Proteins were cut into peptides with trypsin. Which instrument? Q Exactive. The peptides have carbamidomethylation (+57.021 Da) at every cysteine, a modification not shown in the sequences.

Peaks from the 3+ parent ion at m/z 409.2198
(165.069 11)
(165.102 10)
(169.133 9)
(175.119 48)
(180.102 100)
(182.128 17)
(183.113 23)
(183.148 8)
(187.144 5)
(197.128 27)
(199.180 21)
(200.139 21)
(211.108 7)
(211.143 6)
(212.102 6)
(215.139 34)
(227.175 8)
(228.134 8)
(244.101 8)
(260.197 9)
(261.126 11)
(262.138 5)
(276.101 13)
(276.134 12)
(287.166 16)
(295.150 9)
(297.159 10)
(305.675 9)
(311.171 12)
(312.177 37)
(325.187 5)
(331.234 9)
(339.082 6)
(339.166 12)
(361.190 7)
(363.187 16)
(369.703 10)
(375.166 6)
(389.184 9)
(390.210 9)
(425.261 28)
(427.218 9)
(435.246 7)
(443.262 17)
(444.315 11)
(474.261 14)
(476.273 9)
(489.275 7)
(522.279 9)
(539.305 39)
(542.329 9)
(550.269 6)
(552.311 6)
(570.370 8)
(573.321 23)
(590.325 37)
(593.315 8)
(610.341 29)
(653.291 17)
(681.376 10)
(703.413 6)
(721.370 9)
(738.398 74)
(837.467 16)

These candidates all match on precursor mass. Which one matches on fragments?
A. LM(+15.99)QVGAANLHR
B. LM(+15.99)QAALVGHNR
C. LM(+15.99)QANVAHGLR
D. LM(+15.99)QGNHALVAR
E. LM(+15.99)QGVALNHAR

LM(+15.99)QVGAANLHR, option A. The number of matched b and y ions is 12 for A, 4 for B, 4 for C, 4 for D and 7 for E.

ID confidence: 99%
Fragment annotation: {"y1": 175.119, "y2": 312.177, "y3": 425.261, "y4": 539.305, "y5": 610.341, "y5^2+": 305.675, "y6": 681.376, "y7": 738.398, "y7^2+": 369.703, "y8": 837.467, "b2": 261.126, "b3": 389.184, "y2-NH3": 295.150, "y4-NH3": 522.279, "y5-NH3": 593.315, "y5-NH3^2+": 297.159, "y7-NH3": 721.370, "b2-CH4SO": 197.128, "b3-CH4SO": 325.187, "b6-CH4SO": 552.311, "a3": 361.190, "int. VGA": 228.134, "int. M(+15.99)QV": 375.166}